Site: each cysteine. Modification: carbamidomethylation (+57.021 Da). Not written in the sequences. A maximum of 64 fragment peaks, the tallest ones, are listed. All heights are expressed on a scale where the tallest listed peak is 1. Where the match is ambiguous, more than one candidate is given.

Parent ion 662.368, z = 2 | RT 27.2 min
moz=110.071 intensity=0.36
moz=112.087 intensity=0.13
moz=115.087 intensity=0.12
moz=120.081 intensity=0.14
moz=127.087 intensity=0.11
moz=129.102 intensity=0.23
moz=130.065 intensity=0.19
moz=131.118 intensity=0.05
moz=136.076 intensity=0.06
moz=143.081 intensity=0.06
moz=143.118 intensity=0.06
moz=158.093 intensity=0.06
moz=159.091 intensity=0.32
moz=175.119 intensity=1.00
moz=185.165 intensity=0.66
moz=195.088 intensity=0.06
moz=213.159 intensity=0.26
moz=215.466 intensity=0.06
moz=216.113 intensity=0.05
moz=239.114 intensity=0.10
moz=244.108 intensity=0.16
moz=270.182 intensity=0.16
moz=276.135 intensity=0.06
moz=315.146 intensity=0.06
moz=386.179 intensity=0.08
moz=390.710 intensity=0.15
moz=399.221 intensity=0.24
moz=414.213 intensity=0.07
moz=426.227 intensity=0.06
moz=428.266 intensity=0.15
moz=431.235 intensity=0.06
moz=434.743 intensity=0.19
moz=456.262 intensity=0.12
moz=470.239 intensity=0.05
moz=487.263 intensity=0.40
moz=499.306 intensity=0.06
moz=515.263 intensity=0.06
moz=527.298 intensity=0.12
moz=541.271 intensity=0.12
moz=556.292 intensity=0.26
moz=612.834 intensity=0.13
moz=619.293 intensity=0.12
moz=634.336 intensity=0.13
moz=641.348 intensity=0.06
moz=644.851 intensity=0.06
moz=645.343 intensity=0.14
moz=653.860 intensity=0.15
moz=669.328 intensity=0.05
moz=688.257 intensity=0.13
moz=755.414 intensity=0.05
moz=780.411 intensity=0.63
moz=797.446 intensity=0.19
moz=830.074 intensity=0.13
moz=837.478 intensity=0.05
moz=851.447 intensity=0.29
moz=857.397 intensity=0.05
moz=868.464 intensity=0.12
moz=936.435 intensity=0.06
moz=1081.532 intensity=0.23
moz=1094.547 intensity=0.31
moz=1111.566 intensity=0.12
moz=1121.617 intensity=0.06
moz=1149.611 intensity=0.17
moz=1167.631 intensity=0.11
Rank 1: VIGWAPGRPSQR
Confidence: 99%
Calculated monoisotopic mass: 1322.7208 Da; Share of listed intensity explained: 67%; Bonds covered: 7 of 11; Protein: Uncharacterized protein (FRAAL2500, Q0RMU9); Species: Frankia alni; Observed mass: 1322.721 Da
Fragment matches: [(112.087, "immonium R-NH3"), (158.093, "y1-NH3"), (159.091, "immonium W"), (175.119, "y1"), (185.165, "a2"), (213.159, "b2"), (216.113, "int(GW-CO)"), (244.108, "int(GW)"), (270.182, "b3"), (315.146, "int(GWA)"), (390.710, "y7-NH3²⁺"), (399.221, "y7²⁺"), (426.227, "y8-NH3²⁺"), (428.266, "a4"), (434.743, "y8²⁺"), (456.262, "b4"), (470.239, "y4-NH3"), (487.263, "y4"), (499.306, "a5"), (527.298, "b5"), (556.292, "y10²⁺"), (612.834, "y11²⁺"), (653.860, "p-NH3²⁺"), (780.411, "y7-NH3"), (797.446, "y7"), (837.478, "b8"), (851.447, "y8-NH3"), (868.464, "y8"), (1094.547, "y10-NH3"), (1111.566, "y10"), (1121.617, "a11"), (1149.611, "b11")]

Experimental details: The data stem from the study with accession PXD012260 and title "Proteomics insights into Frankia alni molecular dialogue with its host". The origin of the sample is Frankia alni ACN14a. Conditions of this sample: strain: ACN14a. Enzymatic digestion was performed using trypsin. Instrument used: Q Exactive.